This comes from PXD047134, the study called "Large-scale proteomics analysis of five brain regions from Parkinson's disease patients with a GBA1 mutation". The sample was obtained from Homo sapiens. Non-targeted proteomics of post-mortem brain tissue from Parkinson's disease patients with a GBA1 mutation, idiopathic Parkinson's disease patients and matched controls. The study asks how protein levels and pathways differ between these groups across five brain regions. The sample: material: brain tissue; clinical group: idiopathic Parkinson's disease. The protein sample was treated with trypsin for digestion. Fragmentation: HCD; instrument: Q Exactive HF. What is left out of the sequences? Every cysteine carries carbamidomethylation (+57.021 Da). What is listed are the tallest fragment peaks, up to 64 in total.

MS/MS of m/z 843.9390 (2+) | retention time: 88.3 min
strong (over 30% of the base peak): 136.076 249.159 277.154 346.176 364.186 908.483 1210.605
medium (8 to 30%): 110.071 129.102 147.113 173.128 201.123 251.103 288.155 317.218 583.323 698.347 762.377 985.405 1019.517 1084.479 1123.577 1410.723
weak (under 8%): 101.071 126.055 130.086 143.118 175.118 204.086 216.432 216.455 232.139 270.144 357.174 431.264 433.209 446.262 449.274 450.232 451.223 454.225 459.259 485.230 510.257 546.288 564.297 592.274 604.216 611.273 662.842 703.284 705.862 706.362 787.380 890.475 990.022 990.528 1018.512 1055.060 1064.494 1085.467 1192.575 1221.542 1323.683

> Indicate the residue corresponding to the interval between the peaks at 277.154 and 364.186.
With a residue mass of 87.032, serine (S) matches the gap of 87.032.

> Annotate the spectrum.
y(1) 147.113
y(3) 317.218
y(4) 446.262
y(5) 583.323
y(6) 698.347
y(8) 908.483
y(10) 1123.577
y(11) 1210.605
y(12) 1323.683
y(13) 1410.723
y(13)++ 705.862
b(2) 277.154
b(3) 364.186
b(5) 564.297
y(1)-H2O 129.102
y(1)-NH3 130.086
y(8)-H2O 890.475
y(9)-NH3 1019.517
y(9)-NH3++ 510.257
b(3)-H2O 346.176
b(4)-H2O 459.259
b(5)-H2O 546.288
a(2) 249.159
internal-SL-CO 173.128
internal-SL 201.123
internal-YS 251.103
internal-SLS-H2O 270.144
internal-SLS 288.155
internal-PIDHE 592.274
Q immonium 101.071
H immonium 110.071
Y immonium 136.076
y(13)++ iso1 706.362

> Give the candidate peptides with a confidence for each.
1. IYSLSSQPIDHEGIK, very high

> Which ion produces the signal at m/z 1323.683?
Assignment for m/z 1323.683: y(12), i.e. the last 12 residues (LSSQPIDHEGIK), charge 1+.